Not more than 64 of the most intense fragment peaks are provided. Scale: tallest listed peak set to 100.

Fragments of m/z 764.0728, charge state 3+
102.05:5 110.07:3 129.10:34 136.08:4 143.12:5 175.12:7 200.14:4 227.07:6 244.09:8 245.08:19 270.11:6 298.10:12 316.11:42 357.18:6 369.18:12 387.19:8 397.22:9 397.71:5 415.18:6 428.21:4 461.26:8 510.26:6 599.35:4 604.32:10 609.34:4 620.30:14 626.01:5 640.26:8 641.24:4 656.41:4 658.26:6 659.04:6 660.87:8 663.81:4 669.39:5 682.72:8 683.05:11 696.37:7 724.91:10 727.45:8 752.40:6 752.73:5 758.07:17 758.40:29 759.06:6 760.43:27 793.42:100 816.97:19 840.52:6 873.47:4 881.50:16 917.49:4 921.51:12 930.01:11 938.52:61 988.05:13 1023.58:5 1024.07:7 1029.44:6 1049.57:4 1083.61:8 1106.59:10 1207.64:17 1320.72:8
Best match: EDAVNEIAKITGQKPSVTYAR (0.99)
Modified residues: none; Bond coverage: 17 of 20; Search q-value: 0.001; Source protein: Large ribosomal subunit protein uL5 (rplE, B2UQM3); Location: 53-73; Species: Akkermansia muciniphila; Precursor neutral mass: 2289.197 Da; Specificity: one end was not made by the enzyme
Fragment ions:
m/z 102.05: a(1)
m/z 136.08: imm(Y)
m/z 175.12: y(1)
m/z 200.14: internal AK
m/z 227.07: b(2)-H2O
m/z 244.09: internal NE
m/z 245.08: b(2)
m/z 298.10: b(3)-H2O
m/z 316.11: b(3)
m/z 357.18: internal NEI
m/z 387.19: a(4)
m/z 415.18: b(4)
m/z 428.21: internal NEIA
m/z 461.26: y(8) 2+
m/z 510.26: y(4)
m/z 604.32: y(11) 2+
m/z 609.34: y(5)
m/z 640.26: b(6)-H2O
m/z 641.24: b(6)-NH3
m/z 658.26: b(6)
m/z 659.04: y(18) 3+
m/z 660.87: y(12) 2+
m/z 682.72: y(19) 3+
m/z 683.05: y(19) 3+ isotope
m/z 696.37: y(6)
m/z 724.91: y(13) 2+
m/z 758.07: prec-H2O 3+
m/z 758.40: prec-NH3 3+
m/z 760.43: y(14) 2+
m/z 793.42: y(7)
m/z 816.97: y(15) 2+
m/z 881.50: y(16) 2+
m/z 921.51: y(8)
m/z 930.01: y(17)-NH3 2+
m/z 938.52: y(17) 2+
m/z 988.05: y(18) 2+
m/z 1023.58: y(19) 2+
m/z 1049.57: y(9)
m/z 1106.59: y(10)
m/z 1207.64: y(11)
m/z 1320.72: y(12)

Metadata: The sample originates from Akkermansia muciniphila ATCC BAA-835. Sample conditions: strain: MucT (ATCC BAA-835); material: cells; medium: basal medium; treatment: vehicle control; time: 21 h. Digestion: trypsin. Acquisition: HCD on Orbitrap Exploris 480.